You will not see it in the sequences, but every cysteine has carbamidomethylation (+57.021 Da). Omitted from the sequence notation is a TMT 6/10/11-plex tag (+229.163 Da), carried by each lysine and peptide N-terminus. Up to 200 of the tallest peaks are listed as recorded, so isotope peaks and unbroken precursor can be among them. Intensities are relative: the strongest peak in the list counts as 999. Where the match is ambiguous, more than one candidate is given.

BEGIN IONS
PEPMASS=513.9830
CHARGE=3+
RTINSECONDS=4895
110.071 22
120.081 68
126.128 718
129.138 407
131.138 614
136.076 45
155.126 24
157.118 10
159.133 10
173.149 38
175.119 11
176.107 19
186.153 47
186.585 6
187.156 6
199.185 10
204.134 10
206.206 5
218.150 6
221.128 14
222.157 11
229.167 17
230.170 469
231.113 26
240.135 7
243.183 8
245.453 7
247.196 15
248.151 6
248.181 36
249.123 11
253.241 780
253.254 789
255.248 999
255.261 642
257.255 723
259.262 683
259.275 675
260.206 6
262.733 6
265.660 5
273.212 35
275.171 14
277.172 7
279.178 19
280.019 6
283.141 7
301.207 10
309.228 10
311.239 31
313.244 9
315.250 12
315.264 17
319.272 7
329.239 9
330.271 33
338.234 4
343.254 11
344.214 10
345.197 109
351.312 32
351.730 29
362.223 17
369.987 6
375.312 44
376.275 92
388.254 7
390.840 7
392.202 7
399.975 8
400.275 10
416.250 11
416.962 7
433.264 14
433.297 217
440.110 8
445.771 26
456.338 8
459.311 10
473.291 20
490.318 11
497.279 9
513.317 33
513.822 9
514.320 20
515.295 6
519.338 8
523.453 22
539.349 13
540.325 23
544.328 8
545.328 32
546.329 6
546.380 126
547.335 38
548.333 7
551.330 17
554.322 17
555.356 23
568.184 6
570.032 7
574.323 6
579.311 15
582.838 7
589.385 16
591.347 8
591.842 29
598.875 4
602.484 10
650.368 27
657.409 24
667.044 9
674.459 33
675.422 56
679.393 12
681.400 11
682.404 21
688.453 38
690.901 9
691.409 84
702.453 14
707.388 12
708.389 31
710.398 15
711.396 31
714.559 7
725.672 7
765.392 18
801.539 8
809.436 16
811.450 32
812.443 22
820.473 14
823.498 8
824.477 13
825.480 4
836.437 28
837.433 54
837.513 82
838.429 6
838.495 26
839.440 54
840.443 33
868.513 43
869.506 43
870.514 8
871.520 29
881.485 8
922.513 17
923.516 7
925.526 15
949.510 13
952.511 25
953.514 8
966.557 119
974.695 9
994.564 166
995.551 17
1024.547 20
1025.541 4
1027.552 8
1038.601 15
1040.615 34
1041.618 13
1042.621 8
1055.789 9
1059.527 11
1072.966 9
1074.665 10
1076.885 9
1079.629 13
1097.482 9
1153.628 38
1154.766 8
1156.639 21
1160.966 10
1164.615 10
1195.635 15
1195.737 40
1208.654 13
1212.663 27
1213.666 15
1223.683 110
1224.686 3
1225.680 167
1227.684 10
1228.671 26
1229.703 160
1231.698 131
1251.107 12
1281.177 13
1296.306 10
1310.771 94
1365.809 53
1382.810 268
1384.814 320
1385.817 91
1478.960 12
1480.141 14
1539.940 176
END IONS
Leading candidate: DKYEIGK (confidence 90%)
Mods: only the fixed ones; Elemental formula: C62[13C]12H121N12[15N]3O19; Precursor error: -0.3 ppm; Explained intensity: 27%; Source protein: MICOS complex subunit (MGAL_10B004737, A0A8B6DVZ6); Position in protein: 71-77
Fragment annotation:
376.28 → y1
433.30 → y2
546.38 → y3
675.42 → y4
838.50 → y5
1195.74 → y6
345.20 → b1
702.45 → b2
351.73 → b2^2
433.26 → b3^2
994.56 → b4
554.32 → b5^2
582.84 → b6^2
657.41 → y4-18
820.47 → y5-18
545.33 → b5-18^2
574.32 → b6-17^2
674.46 → a2
837.51 → a3
1539.94 → parent
136.08 → immonium Y
230.17 → whole tag
126.13 → reporter ion
129.14 → reporter ion
131.14 → reporter ion

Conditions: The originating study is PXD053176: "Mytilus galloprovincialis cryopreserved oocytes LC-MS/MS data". Source species: Mytilus galloprovincialis. Conditions of this sample: material: oocytes; multiplexed conditions: seawater control, DMSO 1.5 M, ethylene glycol 1.5 M, each cryoprotectant with flash freezing or monitored slow freezing; fraction: 5. Enzyme used for proteolysis: trypsin. Which instrument? LTQ Orbitrap Elite.